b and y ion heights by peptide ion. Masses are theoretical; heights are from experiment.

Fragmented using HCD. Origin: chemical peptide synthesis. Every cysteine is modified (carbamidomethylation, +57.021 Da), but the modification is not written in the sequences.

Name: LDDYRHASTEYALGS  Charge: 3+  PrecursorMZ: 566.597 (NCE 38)
106.050 54 y1
163.071 44 y2
229.118 8 b2
276.155 3 y3
344.145 7 b3
400.688 11 b6^2
436.206 16 b7^2
479.723 22 b8^2
530.246 19 b9^2
594.768 100 b10^2
663.310 10 b5
676.299 25 b11^2
711.818 7 b12^2
800.369 8 b6
827.378 1 y8
871.406 11 b7
958.438 5 b8
1059.485 2 b9
1188.528 18 b10
1351.591 2 b11
1422.628 2 b12

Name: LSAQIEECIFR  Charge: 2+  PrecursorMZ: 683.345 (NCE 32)
175.119 13 y1
201.123 22 b2
272.160 4 b3
322.187 14 y2
400.219 21 b4
435.271 6 y3
483.739 1 y7^2
513.303 3 b5
547.769 1 y8^2
583.287 1 y9^2
595.302 21 y4
724.345 35 y5
853.387 100 y6
931.419 1 b8
966.471 83 y7
1094.530 20 y8
1165.567 20 y9
1252.599 14 y10

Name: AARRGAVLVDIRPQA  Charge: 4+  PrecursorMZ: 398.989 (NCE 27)
218.114 1 y2
292.175 2 b6^2
315.166 4 y3
341.709 32 b7^2
398.251 100 b8^2
426.930 14 b12^3
447.785 22 b9^2
459.281 6 b13^3
471.267 6 y4
501.967 28 b14^3
505.299 53 b10^2
505.803 26 y9^2
561.841 3 b11^2
583.342 3 b6
584.352 7 y5
699.378 10 y6

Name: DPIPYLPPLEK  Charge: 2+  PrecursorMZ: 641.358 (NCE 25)
147.113 1 y1
213.087 21 b2
276.155 1 y2
292.176 1 y5^2
326.171 36 b3
348.718 1 y6^2
389.239 1 y3
423.224 2 b4
430.250 1 y7^2
478.776 56 y8^2
486.292 1 y4
535.318 8 y9^2
583.345 25 y5
583.845 1 y10^2
586.287 1 b5
696.429 6 y6
699.371 3 b6
796.424 1 b7
859.492 5 y7
956.545 100 y8
1006.561 1 b9
1069.629 2 y9
1135.603 1 b10

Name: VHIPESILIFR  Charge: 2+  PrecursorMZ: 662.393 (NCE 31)
175.119 1 y1
237.135 65 b2
322.187 1 y2
350.219 44 b3
435.271 1 y3
487.787 2 y8^2
544.329 1 y9^2
548.355 1 y4
612.859 1 y10^2
661.440 1 y5
748.472 4 y6
877.514 2 y7
889.514 1 b8
974.567 100 y8
1087.651 20 y9
1224.710 1 y10

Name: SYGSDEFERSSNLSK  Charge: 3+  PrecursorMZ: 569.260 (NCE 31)
147.113 6 y1
234.145 11 y2
251.103 11 b2
308.124 2 b3
347.229 2 y3
395.156 1 b4
396.222 1 y7^2
460.743 1 y8^2
461.272 1 y4
534.278 3 y9^2
548.304 1 y5
598.799 7 y10^2
635.336 1 y6
656.312 5 y11^2
699.828 10 y12^2
728.339 100 y13^2
791.437 1 y7
809.871 3 y14^2
920.480 1 y8
1067.548 1 y9

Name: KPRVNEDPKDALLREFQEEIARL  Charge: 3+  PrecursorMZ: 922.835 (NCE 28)
226.155 1 b2
359.240 1 y3
382.256 2 b3
472.324 7 y4
590.309 2 b10^2
601.367 5 y5
625.828 1 b11^2
682.370 1 b12^2
724.410 5 b6
730.409 2 y6
738.912 3 b13^2
794.446 55 y13^2
816.963 3 b14^2
839.437 71 b7
851.960 2 y14^2
881.484 3 b15^2
964.534 100 y16^2
1005.536 2 y8
1022.047 6 y17^2
1083.569 3 b18^2
1134.579 4 y9
1148.090 7 b19^2
1179.612 15 b10
1193.124 2 y20^2
1204.632 2 b20^2